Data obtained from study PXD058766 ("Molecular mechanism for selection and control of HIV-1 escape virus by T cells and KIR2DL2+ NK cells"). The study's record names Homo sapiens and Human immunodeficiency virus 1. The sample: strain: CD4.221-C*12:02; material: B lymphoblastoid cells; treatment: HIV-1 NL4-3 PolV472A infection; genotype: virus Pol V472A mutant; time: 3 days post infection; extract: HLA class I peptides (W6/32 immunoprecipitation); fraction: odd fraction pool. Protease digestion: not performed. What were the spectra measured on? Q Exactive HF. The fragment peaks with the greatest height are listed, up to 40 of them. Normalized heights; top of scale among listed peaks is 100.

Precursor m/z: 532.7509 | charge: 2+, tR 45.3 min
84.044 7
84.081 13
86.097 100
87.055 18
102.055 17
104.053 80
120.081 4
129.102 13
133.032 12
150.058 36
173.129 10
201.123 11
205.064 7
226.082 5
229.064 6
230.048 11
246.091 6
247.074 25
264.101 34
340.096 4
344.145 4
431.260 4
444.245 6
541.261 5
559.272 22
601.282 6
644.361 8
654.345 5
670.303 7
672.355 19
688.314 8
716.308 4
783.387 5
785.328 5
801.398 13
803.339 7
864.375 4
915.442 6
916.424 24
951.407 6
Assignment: LSKDDIENM
How sure: confident, 99%
Modifications: none
Elemental formula: C43H73N11O18S
Calculated monoisotopic mass: 1063.4856 Da
Precursor error: +1.6 ppm
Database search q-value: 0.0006
Taxon: Homo sapiens
Neutral mass: 1063.487 Da
Order taken from the database: K3-D4
What each peak is: 86.097 (imm(L/I)), 104.053 (imm(M)), 150.058 (y1), 264.101 (y2), 247.074 (y2-NH3), 559.272 (b5), 672.355 (b6), 87.055 (imm(N)), 102.055 (imm(E)), 801.398 (b7), 84.081 (imm(K-NH3)), 201.123 (b2), 173.129 (a2), 644.361 (a6), 84.044 (imm(E-H2O)), 951.407 (y8), 915.442 (b8), 246.091 (y2-H2O), 444.245 (b4), 783.387 (b7-H2O), 541.261 (b5-H2O), 654.345 (b6-H2O), 344.145 (DDI internal), 864.375 (y7)